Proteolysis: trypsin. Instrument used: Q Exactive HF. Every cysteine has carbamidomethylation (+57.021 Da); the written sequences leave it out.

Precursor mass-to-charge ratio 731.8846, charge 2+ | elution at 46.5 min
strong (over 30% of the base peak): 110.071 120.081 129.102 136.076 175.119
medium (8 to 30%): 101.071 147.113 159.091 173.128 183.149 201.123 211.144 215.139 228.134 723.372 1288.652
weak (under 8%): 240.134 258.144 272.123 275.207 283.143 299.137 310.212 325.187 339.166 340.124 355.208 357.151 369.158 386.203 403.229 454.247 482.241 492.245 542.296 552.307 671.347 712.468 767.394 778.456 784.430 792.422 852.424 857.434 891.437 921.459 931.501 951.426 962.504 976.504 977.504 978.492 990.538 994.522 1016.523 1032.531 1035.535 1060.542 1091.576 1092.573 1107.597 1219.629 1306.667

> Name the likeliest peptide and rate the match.
RSQLGEIFELDR (confidence 0.99)

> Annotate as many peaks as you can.
imm(Q) 101.071; imm(F) 120.081; y1 175.119; y3-NH3 386.203; y3 403.229; b5 542.296; b6 671.347; prec-NH3²⁺ 723.372; b7-NH3 767.394; b7 784.430; y6 792.422; y7 921.459; b8 931.501; y8 978.492; b9 1060.542; y9 1091.576; y9 iso1 1092.573; y10 1219.629; b11 1288.652; y11 1306.667

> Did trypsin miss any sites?
1 skipped, after R1.